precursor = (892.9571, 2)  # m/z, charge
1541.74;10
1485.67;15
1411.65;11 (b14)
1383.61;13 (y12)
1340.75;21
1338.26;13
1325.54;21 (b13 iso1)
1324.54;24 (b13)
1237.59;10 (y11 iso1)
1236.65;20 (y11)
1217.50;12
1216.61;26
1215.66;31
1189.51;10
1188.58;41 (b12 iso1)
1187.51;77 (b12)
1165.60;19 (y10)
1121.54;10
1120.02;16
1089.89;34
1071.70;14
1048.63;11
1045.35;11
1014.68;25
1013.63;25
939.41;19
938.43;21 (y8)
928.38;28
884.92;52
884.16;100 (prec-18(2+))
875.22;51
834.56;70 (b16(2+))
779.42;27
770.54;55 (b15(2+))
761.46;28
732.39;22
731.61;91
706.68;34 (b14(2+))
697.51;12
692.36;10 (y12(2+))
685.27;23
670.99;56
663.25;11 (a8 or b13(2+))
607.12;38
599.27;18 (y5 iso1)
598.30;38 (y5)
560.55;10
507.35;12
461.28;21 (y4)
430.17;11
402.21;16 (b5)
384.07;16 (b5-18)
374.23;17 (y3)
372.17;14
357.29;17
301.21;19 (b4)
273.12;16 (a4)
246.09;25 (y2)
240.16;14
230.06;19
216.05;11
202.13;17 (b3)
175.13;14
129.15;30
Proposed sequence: SGGVTFAARPQDHSQKV - confident
Precursor mass error: +1.7 ppm
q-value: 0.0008
Observed mass: 1783.900 Da
Specificity: one end was not made by the enzyme

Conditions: The digest was prepared with trypsin. MS/MS on Orbitrap Fusion, fragmentation by HCD. Expect fragment mass errors of up to 0.5 m/z.